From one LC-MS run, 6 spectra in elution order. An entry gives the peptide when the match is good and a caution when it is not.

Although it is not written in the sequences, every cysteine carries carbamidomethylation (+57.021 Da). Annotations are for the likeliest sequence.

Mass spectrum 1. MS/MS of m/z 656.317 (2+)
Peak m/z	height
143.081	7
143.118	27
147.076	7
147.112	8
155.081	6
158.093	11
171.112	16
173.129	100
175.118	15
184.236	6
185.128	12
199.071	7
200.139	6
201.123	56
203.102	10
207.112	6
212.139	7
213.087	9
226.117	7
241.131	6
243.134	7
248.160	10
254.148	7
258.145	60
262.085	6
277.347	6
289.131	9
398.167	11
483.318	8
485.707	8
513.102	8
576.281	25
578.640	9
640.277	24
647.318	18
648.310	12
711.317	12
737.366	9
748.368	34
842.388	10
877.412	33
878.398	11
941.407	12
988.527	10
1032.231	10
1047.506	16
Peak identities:
147.112: y1 +K
248.160: y2 +T
640.277: y6
711.317: y7 +A
941.407: y9 +ET
201.123: b2 +SL
258.145: b3 +G
576.281: y6-CH4SO
748.368: y8-CH4SO
877.412: y9-CH4SO
173.129: a2
647.318: precursor-H2O++
143.118: internal-LG-CO
171.112: internal-LG
243.134: internal-IE
Interpretation: SLGIETAGGMM(+15.99)TK
Estimated confidence: 60%
Close rivals: SLGIETAGGM(+15.99)MTK [35%]
The fragments leave the site open.
Neutral mass: 1310.619 Da

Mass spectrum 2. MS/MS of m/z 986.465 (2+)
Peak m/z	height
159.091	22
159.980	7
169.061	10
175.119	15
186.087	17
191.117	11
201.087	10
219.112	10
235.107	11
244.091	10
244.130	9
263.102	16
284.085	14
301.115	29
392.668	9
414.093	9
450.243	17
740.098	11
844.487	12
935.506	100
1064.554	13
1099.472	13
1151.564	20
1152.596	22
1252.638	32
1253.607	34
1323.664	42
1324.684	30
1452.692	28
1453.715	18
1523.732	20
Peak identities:
175.119: y1 +R
450.243: y4 +AFG
935.506: y9
1064.554: y10 +E
1151.564: y11 +S
1252.638: y12 +T
1323.664: y13 +A
1452.692: y14 +E
1523.732: y15 +A
186.087: b2 +GQ
301.115: b3 +D
169.061: b2-NH3
284.085: b3-NH3
191.117: internal-FA-CO
201.087: internal-AE
219.112: internal-FA
235.107: internal-DF-CO
244.091: internal-QD
263.102: internal-DF
Interpretation: GQDFAEATSEPGLAFAFGR with an M+1 precursor
Estimated confidence: 99%
Modifications: none; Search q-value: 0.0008; Neutral mass: 1970.915 Da (M+1 peak); Residues whose order the peaks leave open: G1-Q2, P11-F15, A16-G18

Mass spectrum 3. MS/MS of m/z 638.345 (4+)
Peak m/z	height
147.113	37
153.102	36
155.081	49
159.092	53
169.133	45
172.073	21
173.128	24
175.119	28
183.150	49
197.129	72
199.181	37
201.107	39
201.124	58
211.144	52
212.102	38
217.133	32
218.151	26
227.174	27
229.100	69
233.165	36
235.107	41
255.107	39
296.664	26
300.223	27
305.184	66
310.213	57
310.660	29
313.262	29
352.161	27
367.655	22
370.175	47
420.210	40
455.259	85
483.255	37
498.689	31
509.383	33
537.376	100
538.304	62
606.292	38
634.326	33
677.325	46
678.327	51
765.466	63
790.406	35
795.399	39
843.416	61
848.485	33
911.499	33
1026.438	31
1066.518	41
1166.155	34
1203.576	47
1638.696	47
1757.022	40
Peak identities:
147.113: y1 +K
218.151: y2 +A
305.184: y3 +S
420.210: y4 +D
606.292: y5 +W
677.325: y6 +A
790.406: y7 +I
1066.518: y9 +EF
1203.576: y10 +H
843.416: y16++
537.376: b5
765.466: b7 +PM
538.304: b16+++
201.124: y2-NH3
211.144: b2-NH3
509.383: a5
212.102: internal-PGG
310.213: internal-PVL
370.175: internal-PGGSA
483.255: internal-PGGSAL
159.092: imm W
678.327: y6 isotope
Interpretation: KVPVLPMVPGGSALHEFIAWDSAK with an M+1 precursor
Estimated confidence: 99%
Modifications: none; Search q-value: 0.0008; Neutral mass: 2549.351 Da (M+1 peak); Residues whose order the peaks leave open: K1-L5, P6-M7, P9-L14

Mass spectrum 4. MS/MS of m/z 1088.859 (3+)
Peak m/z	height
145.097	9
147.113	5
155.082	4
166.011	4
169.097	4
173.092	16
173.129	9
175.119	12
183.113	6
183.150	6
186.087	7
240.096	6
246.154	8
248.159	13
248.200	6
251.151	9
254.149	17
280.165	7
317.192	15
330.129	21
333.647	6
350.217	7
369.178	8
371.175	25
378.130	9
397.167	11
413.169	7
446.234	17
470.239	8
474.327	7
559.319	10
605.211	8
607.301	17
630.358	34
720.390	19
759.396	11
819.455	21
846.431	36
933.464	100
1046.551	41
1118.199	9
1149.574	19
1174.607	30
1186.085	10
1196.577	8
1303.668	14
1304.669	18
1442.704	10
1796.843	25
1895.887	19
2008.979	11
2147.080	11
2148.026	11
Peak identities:
175.119: y1 +R
246.154: y2 +A
317.192: y3 +A
446.234: y4 +E
559.319: y5 +L
280.165: y5++
630.358: y6 +A
759.396: y7 +E
846.431: y8 +S
933.464: y9 +S
1046.551: y10 +L
1174.607: y11 +Q
1303.668: y12 +E
1796.843: y16
1895.887: y17 +V
2008.979: y18 +L
173.092: b2 +AT
155.082: b2-H2O
254.149: b3-H2O
369.178: b4-H2O
145.097: a2
251.151: internal-HL
330.129: internal-VDD
350.217: internal-VHL
371.175: internal-PLC
378.130: internal-DDF
397.167: internal-CVH
607.301: internal-PLCVH
720.390: internal-PLCVHL
1304.669: y12 isotope
Interpretation: ATVDDFPLCVHLVSNEYEQLSSEALEAAR with an M+1 precursor
Estimated confidence: 99%
Modifications: only the fixed ones; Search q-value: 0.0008; Neutral mass: 3263.555 Da (M+1 peak); Residues whose order the peaks leave open: A1-T2, V3-H11, S14-Y17

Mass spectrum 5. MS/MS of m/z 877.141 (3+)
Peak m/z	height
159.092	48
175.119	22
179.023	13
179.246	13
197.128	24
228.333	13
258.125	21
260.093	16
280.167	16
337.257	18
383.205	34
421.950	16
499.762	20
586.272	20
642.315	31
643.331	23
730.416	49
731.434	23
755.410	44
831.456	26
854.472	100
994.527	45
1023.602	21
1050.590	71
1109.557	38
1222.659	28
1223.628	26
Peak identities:
175.119: y1 +R
730.416: y7
831.456: y8 +T
994.527: y9 +Y
1109.557: y10 +D
642.315: b5
755.410: b6 +L
854.472: b7 +V
1050.590: b9 +PV
197.128: internal-VP
258.125: internal-WA
383.205: internal-PVW
159.092: imm W
Interpretation: RQLEDLVPVWAVLDYTGSALVQR with an M+1 precursor
Estimated confidence: 90%
Modifications: none; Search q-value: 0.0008; Neutral mass: 2628.401 Da (M+1 peak); Residues whose order the peaks leave open: R1-D5, P8-V9, W10-L13, G17-Q22

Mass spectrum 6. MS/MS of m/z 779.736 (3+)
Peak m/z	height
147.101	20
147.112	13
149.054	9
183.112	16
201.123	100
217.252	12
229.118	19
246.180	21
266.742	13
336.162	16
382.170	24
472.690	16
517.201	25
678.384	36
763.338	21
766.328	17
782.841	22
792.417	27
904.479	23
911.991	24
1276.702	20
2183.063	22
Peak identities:
147.112: y1 +K
246.180: y2 +V
678.384: y6
792.417: y7 +N
229.118: b2 +DL
763.338: b8
382.170: b5-H2O
201.123: a2
Interpretation: DLGGGTFDISVLEIQNGVFEVK
Estimated confidence: 90%
Modifications: none; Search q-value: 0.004; Neutral mass: 2336.186 Da; Cleavage: one end was not made by the enzyme; Residues whose order the peaks leave open: D1-L2, G3-D8, I9-Q15, G17-E20

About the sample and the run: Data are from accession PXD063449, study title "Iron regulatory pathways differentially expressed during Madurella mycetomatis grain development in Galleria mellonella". Organism(s): Madurella mycetomatis. Sample details: strain: MM55; material: mycelia; treatment: iron limitation; time: 7 days; medium: iron-deplete yeast nitrogen base with glucose and glutamine, pH 6.5; extract: SDS lysate, FASP tryptic digest. Digested with trypsin. Mass spectrometer Q Exactive, fragmentation HCD.